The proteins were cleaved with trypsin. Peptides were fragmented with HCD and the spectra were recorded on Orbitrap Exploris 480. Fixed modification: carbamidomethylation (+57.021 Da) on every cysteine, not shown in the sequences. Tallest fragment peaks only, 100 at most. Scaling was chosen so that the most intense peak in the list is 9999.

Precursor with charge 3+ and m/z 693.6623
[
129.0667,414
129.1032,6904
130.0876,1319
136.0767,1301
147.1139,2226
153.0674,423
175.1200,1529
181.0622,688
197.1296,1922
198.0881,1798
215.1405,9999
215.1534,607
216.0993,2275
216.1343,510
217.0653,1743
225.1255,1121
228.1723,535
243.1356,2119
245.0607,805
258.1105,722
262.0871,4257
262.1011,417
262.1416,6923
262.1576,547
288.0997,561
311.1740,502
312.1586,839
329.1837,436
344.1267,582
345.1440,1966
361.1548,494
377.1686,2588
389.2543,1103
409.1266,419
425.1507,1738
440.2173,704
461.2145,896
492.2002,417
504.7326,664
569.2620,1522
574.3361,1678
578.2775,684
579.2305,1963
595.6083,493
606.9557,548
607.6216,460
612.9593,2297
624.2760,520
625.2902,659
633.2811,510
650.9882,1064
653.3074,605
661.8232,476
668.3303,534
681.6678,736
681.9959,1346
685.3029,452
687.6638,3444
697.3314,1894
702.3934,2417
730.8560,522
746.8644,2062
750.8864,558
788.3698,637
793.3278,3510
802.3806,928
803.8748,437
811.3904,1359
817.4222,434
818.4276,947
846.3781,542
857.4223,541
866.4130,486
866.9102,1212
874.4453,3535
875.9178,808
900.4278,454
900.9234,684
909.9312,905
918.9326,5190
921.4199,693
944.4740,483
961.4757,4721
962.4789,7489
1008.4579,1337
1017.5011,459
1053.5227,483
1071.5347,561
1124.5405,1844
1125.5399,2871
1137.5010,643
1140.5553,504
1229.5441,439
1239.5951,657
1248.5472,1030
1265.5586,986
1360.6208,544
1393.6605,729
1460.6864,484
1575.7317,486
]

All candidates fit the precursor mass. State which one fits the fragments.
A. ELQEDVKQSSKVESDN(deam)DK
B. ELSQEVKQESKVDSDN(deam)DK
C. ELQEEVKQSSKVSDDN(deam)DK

Option B. Matched b and y ions: 8 for A, 21 for B and 12 for C.

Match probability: 99%
Matched peaks: 147.1139 -> y(1), 262.1416 -> y(2), 377.1686 -> y(3), 492.2002 -> y(4), 579.2305 -> y(5), 793.3278 -> y(7), 921.4199 -> y(8), 461.2145 -> y(8)(2+), 1008.4579 -> y(9), 504.7326 -> y(9)(2+), 1137.5010 -> y(10), 1265.5586 -> y(11), 633.2811 -> y(11)(2+), 1393.6605 -> y(12), 697.3314 -> y(12)(2+), 746.8644 -> y(13)(2+), 811.3904 -> y(14)(2+), 918.9326 -> y(16)(2+), 612.9593 -> y(16)(3+), 243.1356 -> b(2), 1071.5347 -> b(9), 750.8864 -> b(13)(2+), 129.1032 -> y(1)-H2O, 130.0876 -> y(1)-NH3, 624.2760 -> y(11)-H2O(2+), 802.3806 -> y(14)-H2O(2+), 866.4130 -> y(15)-H2O(2+), 866.9102 -> y(15)-NH3(2+), 909.9312 -> y(16)-H2O(2+), 225.1255 -> b(2)-H2O, 312.1586 -> b(3)-H2O, 440.2173 -> b(4)-H2O, 569.2620 -> b(5)-H2O, 668.3303 -> b(6)-H2O, 1053.5227 -> b(9)-H2O, 1140.5553 -> b(10)-H2O, 900.4278 -> b(16)-H2O(2+), 900.9234 -> b(16)-NH3(2+), 215.1405 -> a(2), 687.6638 -> prec-H2O(3+), 198.0881 -> internal-SQ-H2O, 216.0993 -> internal-SQ, 216.1343 -> internal-SK, 228.1723 -> internal-VK, 258.1105 -> internal-QE, 311.1740 -> internal-LSQ-H2O, 329.1837 -> internal-LSQ, 345.1440 -> internal-SQE